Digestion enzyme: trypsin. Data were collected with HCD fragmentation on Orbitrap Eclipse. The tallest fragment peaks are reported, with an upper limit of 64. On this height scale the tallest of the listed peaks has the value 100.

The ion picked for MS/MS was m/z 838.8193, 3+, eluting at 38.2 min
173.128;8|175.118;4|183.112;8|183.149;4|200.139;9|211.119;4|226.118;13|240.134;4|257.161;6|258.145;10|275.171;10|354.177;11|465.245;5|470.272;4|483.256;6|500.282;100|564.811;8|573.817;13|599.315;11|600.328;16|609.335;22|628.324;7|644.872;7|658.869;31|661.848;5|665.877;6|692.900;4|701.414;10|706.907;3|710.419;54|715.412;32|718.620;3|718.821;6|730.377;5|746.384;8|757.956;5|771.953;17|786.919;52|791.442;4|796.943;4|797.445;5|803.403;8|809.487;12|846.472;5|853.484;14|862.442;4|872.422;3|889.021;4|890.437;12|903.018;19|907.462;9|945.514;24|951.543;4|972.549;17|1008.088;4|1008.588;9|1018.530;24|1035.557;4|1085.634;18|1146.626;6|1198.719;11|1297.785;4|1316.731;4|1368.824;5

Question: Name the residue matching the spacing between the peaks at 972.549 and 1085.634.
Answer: The peaks are 113.085 apart, matching leucine or isoleucine (L/I) with residue mass 113.084.

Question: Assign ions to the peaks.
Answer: 275.171 [y2], 500.282 [y4], 710.419 [y6], 809.487 [y7], 972.549 [y8], 1085.634 [y9], 1198.719 [y10], 1297.785 [y11], 1368.824 [y12], 470.272 [b4], 599.315 [b5], 746.384 [b6], 803.403 [b7], 890.437 [b8], 1018.530 [b9], 1146.626 [b10], 573.817 [b10(2+)], 609.335 [b11(2+)], 1316.731 [b12], 658.869 [b12(2+)], 715.412 [b13(2+)], 771.953 [b14(2+)], 853.484 [b15(2+)], 903.018 [b16(2+)], 951.543 [b17(2+)], 1008.088 [b18(2+)], 257.161 [y2-18], 258.145 [y2-17], 483.256 [y4-17], 211.119 [b2-17], 872.422 [b8-18], 564.811 [b10-18(2+)], 600.328 [b11-18(2+)], 862.442 [a8], 200.139 [int(KA)], 226.118 [int(PQ)], 354.177 [int(PQQ)], 1008.588 [b18(2+)+i]

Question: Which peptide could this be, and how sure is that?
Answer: AREIEFGSKKAVIIYVPIPQQK (0.99)